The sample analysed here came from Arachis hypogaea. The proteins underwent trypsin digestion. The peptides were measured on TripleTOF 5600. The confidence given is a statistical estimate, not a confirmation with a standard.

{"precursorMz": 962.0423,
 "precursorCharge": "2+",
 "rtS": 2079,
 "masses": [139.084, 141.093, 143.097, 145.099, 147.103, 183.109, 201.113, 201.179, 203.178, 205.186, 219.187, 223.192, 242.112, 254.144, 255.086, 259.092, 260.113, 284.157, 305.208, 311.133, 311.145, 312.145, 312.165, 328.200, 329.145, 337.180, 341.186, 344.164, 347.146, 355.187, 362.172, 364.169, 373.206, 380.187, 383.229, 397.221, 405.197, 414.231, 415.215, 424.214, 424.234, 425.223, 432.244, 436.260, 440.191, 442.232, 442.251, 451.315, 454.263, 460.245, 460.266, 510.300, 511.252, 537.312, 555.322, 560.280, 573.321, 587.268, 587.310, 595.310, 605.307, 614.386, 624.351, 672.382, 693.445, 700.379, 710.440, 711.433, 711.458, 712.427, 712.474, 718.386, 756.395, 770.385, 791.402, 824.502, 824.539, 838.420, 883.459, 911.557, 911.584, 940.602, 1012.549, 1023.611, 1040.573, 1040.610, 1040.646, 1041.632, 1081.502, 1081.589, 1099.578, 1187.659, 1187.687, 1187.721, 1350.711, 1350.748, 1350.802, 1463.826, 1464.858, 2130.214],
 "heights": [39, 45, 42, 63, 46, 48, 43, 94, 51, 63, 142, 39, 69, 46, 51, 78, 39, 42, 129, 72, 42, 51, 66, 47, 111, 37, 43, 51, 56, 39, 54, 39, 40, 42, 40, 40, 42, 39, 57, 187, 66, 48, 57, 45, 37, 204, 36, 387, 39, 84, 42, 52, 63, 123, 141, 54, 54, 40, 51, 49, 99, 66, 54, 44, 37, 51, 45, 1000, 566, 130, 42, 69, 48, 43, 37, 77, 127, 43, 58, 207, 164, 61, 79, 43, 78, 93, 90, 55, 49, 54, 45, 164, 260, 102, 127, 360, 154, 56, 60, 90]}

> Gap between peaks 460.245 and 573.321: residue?
Taking the difference yields 113.076, in agreement with leucine or isoleucine (L/I), residue mass 113.084.

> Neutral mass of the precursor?
The m/z less the proton mass (1.00728), all multiplied by 2, is 1922.070 Da.

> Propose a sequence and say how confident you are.
1) ISATSIYFESLPYK(itraq8) (confidence 99%)

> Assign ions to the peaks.
y3 = 711.433; y1 = 451.315; y5 = 911.557; b5-H2O = 442.232; y7 = 1187.659; b6-H2O = 555.322; y8 = 1350.711; y6 = 1040.610; b5 = 460.245; b7-H2O = 718.386; y2 = 614.386; int SIYF = 511.252; b8 = 883.459; a5 = 432.244; y9 = 1463.826; b6 = 573.321; b10-H2O = 1081.502; b2-H2O = 183.109; b4 = 373.206